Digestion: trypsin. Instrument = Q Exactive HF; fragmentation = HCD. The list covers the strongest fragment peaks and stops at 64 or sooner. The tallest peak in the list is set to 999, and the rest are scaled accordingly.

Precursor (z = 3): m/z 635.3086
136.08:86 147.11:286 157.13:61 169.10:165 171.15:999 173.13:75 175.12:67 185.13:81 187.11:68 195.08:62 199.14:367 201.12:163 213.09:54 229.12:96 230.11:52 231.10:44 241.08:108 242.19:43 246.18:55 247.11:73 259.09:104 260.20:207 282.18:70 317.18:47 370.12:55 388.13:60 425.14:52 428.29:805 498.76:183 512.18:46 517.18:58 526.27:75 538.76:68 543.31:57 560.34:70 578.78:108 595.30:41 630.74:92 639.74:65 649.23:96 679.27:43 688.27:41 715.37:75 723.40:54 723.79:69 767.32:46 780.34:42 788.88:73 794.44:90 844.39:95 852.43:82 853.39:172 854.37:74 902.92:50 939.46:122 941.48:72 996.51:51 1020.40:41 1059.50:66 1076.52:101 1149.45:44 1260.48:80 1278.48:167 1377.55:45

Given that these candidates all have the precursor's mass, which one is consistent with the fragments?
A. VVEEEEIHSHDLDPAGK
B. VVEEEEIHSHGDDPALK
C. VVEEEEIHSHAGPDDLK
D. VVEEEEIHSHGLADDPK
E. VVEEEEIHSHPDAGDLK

The answer is B.

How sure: firm
Fragment matches: y1 147.11, y2 260.20, y4 428.29, y5 543.31, y7 715.37, y8 852.43, y9 939.46, y10 1076.52, y10(2+) 538.76, y11(2+) 595.30, y14(2+) 788.88, y15(2+) 853.39, y16(2+) 902.92, b2 199.14, y2-H2O 242.19, y10-NH3 1059.50, y14-NH3(2+) 780.34, y15-H2O(2+) 844.39, a2 171.15, int(AL-CO) 157.13, int(PA) 169.10, int(AL) 185.13, int(VE-CO) 201.12, int(DP) 213.09, int(VE) 229.12, int(EE-CO) 231.10, int(EE-H2O) 241.08, int(EE) 259.09, int(PAL) 282.18, int(EEE-H2O) 370.12, int(EEE) 388.13, int(HGDD) 425.14, int(EEEE) 517.18